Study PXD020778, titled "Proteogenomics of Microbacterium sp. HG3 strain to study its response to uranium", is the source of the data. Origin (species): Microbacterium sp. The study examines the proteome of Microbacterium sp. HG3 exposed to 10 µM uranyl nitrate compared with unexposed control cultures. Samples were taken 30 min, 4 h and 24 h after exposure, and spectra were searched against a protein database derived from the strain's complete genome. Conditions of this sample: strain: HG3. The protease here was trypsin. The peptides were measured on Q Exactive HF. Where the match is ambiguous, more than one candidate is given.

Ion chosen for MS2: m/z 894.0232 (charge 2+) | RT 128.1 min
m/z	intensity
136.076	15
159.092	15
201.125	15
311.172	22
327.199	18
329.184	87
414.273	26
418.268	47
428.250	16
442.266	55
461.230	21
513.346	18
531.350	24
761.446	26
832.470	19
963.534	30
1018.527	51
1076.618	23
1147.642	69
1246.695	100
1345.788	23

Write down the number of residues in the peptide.
Residue count: 17.

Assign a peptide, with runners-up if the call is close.
LTNLVVALMATEIGLTK
Match probability: 99%

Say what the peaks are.
418.268,y4
531.350,y5
761.446,y7
832.470,y8
963.534,y9
1076.618,y10
1147.642,y11
1246.695,y12
1345.788,y13
329.184,b3
442.266,b4
513.346,y5-H2O
311.172,b3-H2O
414.273,a4
428.250,TNLV internal

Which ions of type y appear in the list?
y4, y5, y7, y8, y9, y10, y11, y12 and y13.

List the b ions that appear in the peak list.
b3 and b4.

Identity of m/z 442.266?
The peak at m/z 442.266 is the ion b4, which here means the first 4 residues (LTNL), charge 1+.

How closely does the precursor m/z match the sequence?
By calculation the m/z is 894.0210, which means an error of +2.5 ppm.